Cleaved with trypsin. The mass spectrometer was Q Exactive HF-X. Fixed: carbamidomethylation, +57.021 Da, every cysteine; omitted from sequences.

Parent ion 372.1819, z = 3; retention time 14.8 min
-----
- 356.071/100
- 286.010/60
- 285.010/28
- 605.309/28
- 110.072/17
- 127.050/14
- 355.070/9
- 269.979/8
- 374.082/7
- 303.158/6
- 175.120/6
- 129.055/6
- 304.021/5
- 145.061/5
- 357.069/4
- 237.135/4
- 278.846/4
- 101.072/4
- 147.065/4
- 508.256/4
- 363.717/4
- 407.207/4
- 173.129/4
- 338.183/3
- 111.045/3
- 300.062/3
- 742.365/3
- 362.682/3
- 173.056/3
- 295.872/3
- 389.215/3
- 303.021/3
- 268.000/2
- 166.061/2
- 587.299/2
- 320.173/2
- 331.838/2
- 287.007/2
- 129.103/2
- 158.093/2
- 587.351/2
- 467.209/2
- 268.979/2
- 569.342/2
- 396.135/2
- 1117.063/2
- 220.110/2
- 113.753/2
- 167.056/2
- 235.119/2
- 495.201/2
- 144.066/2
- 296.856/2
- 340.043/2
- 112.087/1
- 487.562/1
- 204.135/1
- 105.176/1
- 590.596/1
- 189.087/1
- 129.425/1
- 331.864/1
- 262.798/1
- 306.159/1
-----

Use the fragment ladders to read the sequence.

In neutral form, the 3+ precursor at m/z 372.1819 has a mass of 1113.524 Da.

The y series is read from the C-terminus and starts from water plus a proton (19.018):
y1 175.120: +156.102 = R
y2 306.159: +131.039 = M
y3 407.207: +101.048 = T
y4 508.256: +101.049 = T
y5 605.309: +97.053 = P
y6 742.365: +137.056 = H
Step from the final y ion to the whole peptide (MH+): 372.17 = possibly W + W

The steps fix <372.17>HPTTMR, where a mass stands for residues that they leave open.

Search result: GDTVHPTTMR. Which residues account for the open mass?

372.17 Da is GDTV, whose residues add up to 372.164.
Total: 1113.524 Da calculated, 1113.524 Da from the precursor.

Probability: 0.99
Identified fragments: 605.309 y5, 110.072 imm H, 303.158 y5²⁺, 175.120 y1, 145.061 a2, 508.256 y4, 407.207 y3, 338.183 int. TVH, 742.365 y6, 362.682 y6-H2O²⁺, 173.056 b2, 587.299 y5-H2O, 320.173 int. TVH-H2O, 158.093 y1-NH3, 112.087 imm R-NH3, 306.159 y2